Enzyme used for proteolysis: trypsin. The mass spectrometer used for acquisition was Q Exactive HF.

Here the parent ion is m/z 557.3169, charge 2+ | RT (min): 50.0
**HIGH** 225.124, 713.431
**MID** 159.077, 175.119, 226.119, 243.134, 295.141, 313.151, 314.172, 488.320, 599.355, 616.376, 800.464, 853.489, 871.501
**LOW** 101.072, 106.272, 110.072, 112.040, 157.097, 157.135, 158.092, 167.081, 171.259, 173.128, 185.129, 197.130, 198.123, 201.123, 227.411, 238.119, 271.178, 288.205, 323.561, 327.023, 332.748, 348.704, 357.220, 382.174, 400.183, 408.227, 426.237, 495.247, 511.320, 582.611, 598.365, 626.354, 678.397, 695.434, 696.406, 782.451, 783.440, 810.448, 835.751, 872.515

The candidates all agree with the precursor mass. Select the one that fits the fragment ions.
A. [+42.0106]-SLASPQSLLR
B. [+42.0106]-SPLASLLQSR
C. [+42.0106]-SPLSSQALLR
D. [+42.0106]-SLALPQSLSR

Choose A, [+42.0106]-SLASPQSLLR. b and y ions matched in the spectrum: 10 for A, 2 for B, 2 for C and 5 for D.

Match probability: 99%
Explained peaks: 175.12 y1 | 288.21 y2 | 488.32 y4 | 616.38 y5 | 713.43 y6 | 357.22 y6++ | 800.46 y7 | 871.50 y8 | 243.13 b2 | 314.17 b3 | 158.09 y1-NH3 | 271.18 y2-NH3 | 598.37 y5-H2O | 599.36 y5-NH3 | 696.41 y6-NH3 | 348.70 y6-NH3++ | 782.45 y7-H2O | 783.44 y7-NH3 | 853.49 y8-H2O | 225.12 b2-H2O | 157.14 int LA-CO | 159.08 int AS | 173.13 int SL-CO | 185.13 int LA | 198.12 int PQ-CO | 201.12 int SL | 226.12 int PQ | 295.14 int SPQ-H2O | 313.15 int SPQ | 400.18 int SPQS | 426.24 int PQSL | 101.07 immonium Q